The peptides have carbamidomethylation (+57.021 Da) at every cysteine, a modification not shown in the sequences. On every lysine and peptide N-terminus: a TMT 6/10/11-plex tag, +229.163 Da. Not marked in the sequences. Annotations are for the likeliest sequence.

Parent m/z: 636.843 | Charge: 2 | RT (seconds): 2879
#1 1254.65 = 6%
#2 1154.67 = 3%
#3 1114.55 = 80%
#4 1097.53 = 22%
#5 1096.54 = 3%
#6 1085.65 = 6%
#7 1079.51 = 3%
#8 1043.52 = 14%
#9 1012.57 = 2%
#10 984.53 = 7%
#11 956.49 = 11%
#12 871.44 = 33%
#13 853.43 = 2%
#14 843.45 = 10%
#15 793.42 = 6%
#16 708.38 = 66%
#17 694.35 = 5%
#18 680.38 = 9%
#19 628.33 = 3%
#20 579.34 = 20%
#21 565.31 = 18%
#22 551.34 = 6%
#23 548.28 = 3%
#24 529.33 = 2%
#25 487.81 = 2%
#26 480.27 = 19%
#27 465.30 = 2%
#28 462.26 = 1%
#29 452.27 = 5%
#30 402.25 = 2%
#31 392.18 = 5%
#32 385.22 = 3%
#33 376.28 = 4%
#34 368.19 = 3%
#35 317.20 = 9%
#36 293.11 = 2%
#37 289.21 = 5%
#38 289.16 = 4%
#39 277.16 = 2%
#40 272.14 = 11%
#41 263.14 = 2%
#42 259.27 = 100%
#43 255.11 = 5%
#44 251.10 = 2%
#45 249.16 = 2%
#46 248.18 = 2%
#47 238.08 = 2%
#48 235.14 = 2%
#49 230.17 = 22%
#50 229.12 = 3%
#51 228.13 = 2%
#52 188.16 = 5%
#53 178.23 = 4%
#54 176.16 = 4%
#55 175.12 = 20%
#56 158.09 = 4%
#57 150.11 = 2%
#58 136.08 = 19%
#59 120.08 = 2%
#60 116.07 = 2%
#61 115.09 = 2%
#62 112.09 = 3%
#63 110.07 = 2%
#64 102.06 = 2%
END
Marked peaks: b4 708.38, b5 871.44, tag ion 230.17, y1 175.12, b3 579.34, Y immonium 136.08, b2 480.27, y4 565.31, y7 956.49, y2-NH3 272.14, a5 843.45, a4 680.38, b1 317.20, b6 984.53, y6 793.42, a3 551.34, a2 452.27, int. YVE 392.18, a1 289.21, y5 694.35, y1-NH3 158.09, y2 289.16, precursor-NH3++ 628.33, y3-NH3 385.22, y4-NH3 548.28, R-NH3 immonium 112.09, int. VE 229.12, int. YL-CO 249.16, int. EY 293.11, y3 402.25, int. YL 277.16, E immonium 102.06, int. YV 263.14, b5-H2O 853.43, int. YV-CO 235.14, int. LN 228.13, b2-H2O 462.26
Peptide matches:
#1 SYVEYLNR | 0.99
Calculated monoisotopic mass: 1271.6713 Da
Share of listed intensity explained: 55%
Cleavages seen: 7 of 7
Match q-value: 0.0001
Taxon: Bacillus subtilis
Residues the ladder does not order: none

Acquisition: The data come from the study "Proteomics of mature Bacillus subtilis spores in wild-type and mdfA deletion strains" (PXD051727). Source species: Bacillus subtilis PY79. Conditions of this sample: strain: PY79; material: mature spores; extract: high pH reversed-phase peptide fraction; fraction: 3. The peptides come from proteins digested with trypsin. Mass spectrometer used: Orbitrap Fusion.